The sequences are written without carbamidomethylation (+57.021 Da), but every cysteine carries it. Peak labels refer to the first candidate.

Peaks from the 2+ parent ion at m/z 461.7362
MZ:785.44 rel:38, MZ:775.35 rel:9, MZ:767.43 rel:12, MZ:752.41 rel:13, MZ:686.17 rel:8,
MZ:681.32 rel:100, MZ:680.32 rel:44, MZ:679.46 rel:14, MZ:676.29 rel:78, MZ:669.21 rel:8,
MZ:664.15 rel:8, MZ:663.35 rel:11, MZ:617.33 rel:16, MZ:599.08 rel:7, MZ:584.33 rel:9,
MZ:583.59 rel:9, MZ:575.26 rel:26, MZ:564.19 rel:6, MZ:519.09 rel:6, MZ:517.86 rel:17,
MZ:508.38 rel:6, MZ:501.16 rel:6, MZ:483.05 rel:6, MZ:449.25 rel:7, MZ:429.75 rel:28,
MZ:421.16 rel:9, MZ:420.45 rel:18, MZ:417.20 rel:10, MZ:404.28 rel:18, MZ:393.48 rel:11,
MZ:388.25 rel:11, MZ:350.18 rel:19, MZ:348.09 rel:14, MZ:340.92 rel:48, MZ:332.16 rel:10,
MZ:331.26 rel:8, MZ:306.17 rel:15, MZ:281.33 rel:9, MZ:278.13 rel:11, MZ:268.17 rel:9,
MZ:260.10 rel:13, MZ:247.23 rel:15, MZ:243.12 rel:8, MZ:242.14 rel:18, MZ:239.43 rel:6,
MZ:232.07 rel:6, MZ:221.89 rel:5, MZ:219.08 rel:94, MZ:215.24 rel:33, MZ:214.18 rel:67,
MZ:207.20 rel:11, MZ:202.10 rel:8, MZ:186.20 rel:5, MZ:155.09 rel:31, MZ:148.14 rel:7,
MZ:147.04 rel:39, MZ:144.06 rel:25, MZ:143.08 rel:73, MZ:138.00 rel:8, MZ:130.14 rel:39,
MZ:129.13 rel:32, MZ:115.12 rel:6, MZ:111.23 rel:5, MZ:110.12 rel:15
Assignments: y1 +K = 147.04, y2 +L = 260.10, y4 +GS = 404.28, y6 +GN = 575.26, y7 +T = 676.29, y8 +V = 775.35, y8++ = 388.25, b2 +M[+15.9949]V = 247.23, b3 +T = 348.09, b7 = 663.35, y1-H2O = 129.13, y2-H2O = 242.14, a2 = 219.08
Possible sequences:
* M[+15.9949]VTGNGSLK - very strong, 99%
Mods: oxidation on M1 | Elemental formula: C37H67N11O14S | Calculated monoisotopic mass: 921.4590 Da | Precursor mass error: -1.2 ppm | Explained intensity: 30% | Backbone bonds with an ion: 6 of 8

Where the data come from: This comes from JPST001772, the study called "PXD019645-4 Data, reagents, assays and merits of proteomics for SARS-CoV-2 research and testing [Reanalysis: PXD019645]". Digestion was done with trypsin. Tandem mass spectra were obtained on Orbitrap Fusion Lumos. Fragment masses are of low resolution, good to about 0.5 m/z.